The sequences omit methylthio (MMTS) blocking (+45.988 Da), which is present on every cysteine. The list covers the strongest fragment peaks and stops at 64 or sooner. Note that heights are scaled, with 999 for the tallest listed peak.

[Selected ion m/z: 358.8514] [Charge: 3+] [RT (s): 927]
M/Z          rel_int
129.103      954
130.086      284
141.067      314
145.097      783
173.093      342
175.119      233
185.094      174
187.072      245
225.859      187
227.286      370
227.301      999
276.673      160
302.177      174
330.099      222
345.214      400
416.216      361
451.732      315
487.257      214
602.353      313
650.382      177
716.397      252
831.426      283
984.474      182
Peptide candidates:
- TAADNEKPTK (99%)
PTMs: none | Elemental formula: C44H75N13O18 | Share of listed intensity explained: 60% | Bond coverage: 6 of 9 | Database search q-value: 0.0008 | Precursor neutral mass: 1073.532 Da | Residues whose order the peaks leave open: E6-K7, P8-K10
Peaks accounted for:
129.10 → y(1)-H2O
130.09 → y(1)-NH3
145.10 → a(2)
173.09 → b(2)
187.07 → internal AD
345.21 → y(3)
416.22 → y(7) 2+
451.73 → y(8) 2+
487.26 → y(9) 2+
602.35 → y(5)
716.40 → y(6)
831.43 → y(7)

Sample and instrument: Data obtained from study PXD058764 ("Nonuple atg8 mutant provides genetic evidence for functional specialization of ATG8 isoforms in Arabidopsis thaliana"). The analysed material came from Arabidopsis thaliana. Sample conditions: strain: Col-0; material: seedlings, 7-day-old; extract: streptavidin pull-down of biotinylated proteins, on-bead trypsin digest. enzyme=trypsin. Run on Orbitrap Exploris 480, fragmented with HCD.